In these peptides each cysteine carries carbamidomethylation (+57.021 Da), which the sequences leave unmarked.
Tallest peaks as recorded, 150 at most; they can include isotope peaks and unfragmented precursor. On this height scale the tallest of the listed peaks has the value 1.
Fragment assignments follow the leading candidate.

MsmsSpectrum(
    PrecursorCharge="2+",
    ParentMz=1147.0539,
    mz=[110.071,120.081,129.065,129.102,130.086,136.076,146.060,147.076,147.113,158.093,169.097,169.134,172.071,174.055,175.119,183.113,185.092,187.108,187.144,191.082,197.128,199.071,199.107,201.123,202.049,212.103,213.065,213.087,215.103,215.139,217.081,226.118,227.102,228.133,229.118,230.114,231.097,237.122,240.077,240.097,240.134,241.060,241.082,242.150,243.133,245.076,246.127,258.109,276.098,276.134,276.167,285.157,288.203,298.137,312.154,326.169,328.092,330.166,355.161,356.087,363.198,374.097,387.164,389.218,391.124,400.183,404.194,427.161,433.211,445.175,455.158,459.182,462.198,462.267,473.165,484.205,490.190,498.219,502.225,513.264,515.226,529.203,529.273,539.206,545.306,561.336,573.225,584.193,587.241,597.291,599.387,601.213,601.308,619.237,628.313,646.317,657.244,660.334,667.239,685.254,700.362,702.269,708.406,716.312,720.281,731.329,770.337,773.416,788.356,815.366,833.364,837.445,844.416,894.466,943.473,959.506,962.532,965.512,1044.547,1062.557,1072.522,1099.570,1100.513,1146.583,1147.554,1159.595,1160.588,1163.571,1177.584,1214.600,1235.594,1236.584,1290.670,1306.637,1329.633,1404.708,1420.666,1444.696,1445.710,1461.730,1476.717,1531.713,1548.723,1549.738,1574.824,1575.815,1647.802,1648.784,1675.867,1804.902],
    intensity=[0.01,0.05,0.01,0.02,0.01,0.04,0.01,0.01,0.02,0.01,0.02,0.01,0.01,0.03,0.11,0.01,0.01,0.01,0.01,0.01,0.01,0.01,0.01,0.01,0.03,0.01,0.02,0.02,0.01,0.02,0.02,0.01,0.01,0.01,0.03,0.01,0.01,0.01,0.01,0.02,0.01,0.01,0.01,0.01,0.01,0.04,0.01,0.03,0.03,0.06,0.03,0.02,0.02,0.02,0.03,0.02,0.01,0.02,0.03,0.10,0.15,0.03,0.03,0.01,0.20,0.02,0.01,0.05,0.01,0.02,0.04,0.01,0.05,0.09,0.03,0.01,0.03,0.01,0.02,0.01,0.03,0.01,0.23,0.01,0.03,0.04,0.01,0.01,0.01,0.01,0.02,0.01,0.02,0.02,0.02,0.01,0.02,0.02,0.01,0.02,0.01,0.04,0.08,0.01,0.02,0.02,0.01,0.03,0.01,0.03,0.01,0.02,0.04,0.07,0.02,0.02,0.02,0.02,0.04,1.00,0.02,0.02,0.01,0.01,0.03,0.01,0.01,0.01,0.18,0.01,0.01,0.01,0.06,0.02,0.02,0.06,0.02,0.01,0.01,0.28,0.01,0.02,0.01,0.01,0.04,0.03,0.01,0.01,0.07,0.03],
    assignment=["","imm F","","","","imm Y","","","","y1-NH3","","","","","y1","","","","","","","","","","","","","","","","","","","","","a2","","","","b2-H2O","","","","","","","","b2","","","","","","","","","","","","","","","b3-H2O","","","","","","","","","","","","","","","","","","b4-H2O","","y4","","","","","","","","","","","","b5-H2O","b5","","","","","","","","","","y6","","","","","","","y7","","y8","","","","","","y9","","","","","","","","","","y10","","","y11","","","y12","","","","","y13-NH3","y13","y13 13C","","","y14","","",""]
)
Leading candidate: EQFQLVQNAYEVLSDPQER
How sure: very strong
Close rivals: none found
Chemical formula: C100H153N27O35; Monoisotopic mass: 2292.1022 Da; Precursor mass error: -3.9 ppm; Share of listed intensity explained: 15%; Bond coverage: 12 of 18; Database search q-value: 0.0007; Neutral mass: 2292.093 Da; Stretches of unproven order: E1-Q2, F3-L5, S14-D15, P16-E18

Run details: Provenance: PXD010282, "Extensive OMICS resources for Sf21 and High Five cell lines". The study covers Spodoptera frugiperda and Trichoplusia ni. Sample details: strain: Sf21; material: cells; extract: tryptic peptides, high pH reversed-phase prefractionated; method: MaxQuant Andromeda peak list, HCD FTMS. Proteins were digested with trypsin. Processing: isotope clusters collapsed and converted to charge 1; other peaks left as measured.